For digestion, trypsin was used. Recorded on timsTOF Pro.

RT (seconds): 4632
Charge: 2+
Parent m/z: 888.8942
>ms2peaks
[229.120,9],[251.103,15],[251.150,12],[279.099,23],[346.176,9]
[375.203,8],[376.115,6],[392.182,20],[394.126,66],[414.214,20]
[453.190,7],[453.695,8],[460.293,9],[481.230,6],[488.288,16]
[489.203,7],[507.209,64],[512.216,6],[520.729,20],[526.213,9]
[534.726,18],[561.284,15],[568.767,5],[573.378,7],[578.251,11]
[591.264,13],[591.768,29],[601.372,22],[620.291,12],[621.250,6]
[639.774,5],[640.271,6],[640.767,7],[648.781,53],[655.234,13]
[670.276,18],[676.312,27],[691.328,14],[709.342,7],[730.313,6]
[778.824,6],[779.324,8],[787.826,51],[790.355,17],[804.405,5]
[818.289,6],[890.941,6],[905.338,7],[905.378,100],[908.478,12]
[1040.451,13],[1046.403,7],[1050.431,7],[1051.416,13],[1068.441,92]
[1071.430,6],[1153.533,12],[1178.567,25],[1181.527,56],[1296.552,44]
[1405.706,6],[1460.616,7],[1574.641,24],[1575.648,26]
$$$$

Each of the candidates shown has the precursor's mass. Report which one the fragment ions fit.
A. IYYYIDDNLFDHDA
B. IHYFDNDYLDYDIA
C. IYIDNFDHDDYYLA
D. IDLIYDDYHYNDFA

The peptide is IHYFDNDYLDYDIA (B).

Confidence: 0.99
Annotated peaks: internal LD (229.120), internal DY-CO (251.103), b2 (251.150), internal DY (279.099), internal DYL (392.182), internal DYD (394.126), b3 (414.214), b7++ (453.190), y4 (481.230), internal DYLD (507.209), b8-NH3++ (526.213), b8++ (534.726), b4 (561.284), y5-H2O (578.251), b9++ (591.264), b10-H2O++ (639.774), b10-NH3++ (640.271), b10-NH3++ isotope (640.767), b10++ (648.781), b5 (676.312), y6-H2O (691.328), y6 (709.342), b11++ (730.313), b12-H2O++ (778.824), b12-H2O++ isotope (779.324), b12++ (787.826), b6 (790.355), b7 (905.378), a8 (1040.451), b8-H2O (1050.431), b8-NH3 (1051.416), b8 (1068.441), a9 (1153.533), b9 (1181.527), b10 (1296.552), b12 (1574.641), b12 isotope (1575.648)